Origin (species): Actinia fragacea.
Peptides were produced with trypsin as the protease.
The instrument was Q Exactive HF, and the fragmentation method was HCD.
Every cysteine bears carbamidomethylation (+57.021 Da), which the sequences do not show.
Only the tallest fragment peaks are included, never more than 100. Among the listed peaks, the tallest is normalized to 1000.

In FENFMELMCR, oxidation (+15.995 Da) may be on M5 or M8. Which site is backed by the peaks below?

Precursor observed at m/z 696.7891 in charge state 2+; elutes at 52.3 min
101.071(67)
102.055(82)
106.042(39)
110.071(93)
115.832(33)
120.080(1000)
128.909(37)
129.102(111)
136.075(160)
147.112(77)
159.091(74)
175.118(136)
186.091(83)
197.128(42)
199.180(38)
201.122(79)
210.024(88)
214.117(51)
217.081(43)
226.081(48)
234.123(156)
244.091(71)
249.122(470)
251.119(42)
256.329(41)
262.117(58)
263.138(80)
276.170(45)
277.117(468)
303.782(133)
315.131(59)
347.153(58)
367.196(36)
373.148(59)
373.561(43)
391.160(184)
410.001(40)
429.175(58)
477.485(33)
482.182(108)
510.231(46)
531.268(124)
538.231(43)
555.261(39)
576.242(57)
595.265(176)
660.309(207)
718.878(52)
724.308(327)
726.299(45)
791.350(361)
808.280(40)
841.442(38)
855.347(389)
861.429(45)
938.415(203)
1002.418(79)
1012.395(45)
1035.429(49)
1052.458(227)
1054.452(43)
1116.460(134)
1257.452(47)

The modified site is M8, giving FENFMELM[+15.9949]CR. M8 fits y3 at 482.182, y4 at 595.265 and y5 at 724.308; the alternative, M5, fails to.

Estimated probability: 99%
Identified fragments:
  102.055 imm(E)
  120.080 imm(F)
  175.118 y1
  226.081 int(EN-H2O)
  234.123 int(NF-CO)
  244.091 int(EN)
  249.122 a2
  262.117 int(NF)
  277.117 b2
  373.148 b3-H2O
  391.160 b3
  482.182 y3
  510.231 a4
  531.268 y4-CH4SO
  538.231 b4
  595.265 y4
  660.309 y5-CH4SO
  724.308 y5
  791.350 y6-CH4SO
  855.347 y6
  938.415 y7-CH4SO
  1002.418 y7
  1052.458 y8-CH4SO
  1116.460 y8